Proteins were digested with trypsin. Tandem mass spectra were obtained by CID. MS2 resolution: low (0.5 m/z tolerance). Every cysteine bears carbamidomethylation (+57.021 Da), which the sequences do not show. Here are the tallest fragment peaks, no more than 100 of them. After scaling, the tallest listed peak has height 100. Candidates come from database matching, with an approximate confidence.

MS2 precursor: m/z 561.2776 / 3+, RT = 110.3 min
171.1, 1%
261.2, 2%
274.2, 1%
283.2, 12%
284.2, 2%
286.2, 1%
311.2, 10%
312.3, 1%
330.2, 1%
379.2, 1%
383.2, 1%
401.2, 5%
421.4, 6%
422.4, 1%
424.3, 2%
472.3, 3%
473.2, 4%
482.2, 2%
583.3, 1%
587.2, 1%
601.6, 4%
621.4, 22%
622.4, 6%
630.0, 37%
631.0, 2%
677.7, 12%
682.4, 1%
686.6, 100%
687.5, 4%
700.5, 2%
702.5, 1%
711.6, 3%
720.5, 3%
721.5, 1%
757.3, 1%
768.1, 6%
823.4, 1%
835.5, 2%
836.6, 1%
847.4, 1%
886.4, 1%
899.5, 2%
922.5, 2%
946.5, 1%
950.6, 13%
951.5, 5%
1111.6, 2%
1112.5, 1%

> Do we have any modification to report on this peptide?
No, none.

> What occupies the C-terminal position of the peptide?
The residue is lysine (K).

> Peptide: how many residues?
It contains 14 residues.

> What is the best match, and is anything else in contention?
1) FYLGTTLEFHPDNK	99%

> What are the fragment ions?
mz,ion
261.2,y2
283.2,a2
311.2,b2
473.2,y4
601.6,y10(2+)
630.0,y11(2+)
677.7,y12-H2O(2+)
686.6,y12(2+)
711.6,b12(2+)
768.1,y13(2+)